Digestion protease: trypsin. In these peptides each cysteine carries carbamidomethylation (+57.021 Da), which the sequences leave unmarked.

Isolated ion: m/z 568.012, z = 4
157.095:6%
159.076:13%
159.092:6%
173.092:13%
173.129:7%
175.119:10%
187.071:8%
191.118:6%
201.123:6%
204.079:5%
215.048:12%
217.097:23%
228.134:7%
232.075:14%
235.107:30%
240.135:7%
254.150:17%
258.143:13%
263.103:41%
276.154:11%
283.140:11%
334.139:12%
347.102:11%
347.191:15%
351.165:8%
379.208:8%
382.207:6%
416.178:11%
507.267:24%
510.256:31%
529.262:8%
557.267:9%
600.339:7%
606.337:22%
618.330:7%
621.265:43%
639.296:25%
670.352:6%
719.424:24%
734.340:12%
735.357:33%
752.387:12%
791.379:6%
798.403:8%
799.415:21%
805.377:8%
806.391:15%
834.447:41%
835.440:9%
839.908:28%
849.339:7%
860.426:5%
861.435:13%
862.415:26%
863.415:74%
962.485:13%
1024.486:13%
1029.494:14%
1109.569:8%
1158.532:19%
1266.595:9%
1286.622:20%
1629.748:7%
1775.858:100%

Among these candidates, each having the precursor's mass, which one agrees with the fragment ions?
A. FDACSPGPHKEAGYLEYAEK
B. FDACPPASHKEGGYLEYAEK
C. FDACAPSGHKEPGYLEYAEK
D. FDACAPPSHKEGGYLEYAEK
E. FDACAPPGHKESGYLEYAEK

FDACPPASHKEGGYLEYAEK, option B.

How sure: 99%
Peak identities: y2 (276.154), y3 (347.191), y4 (510.256), y5 (639.296), y6 (752.387), y9 (1029.494), y10 (1158.532), y11 (1286.622), y14++ (791.379), y15++ (839.908), y16 (1775.858), b2 (263.103), b3 (334.139), y2-H2O (258.143), y6-NH3 (735.357), a2 (235.107), DAC internal (347.102)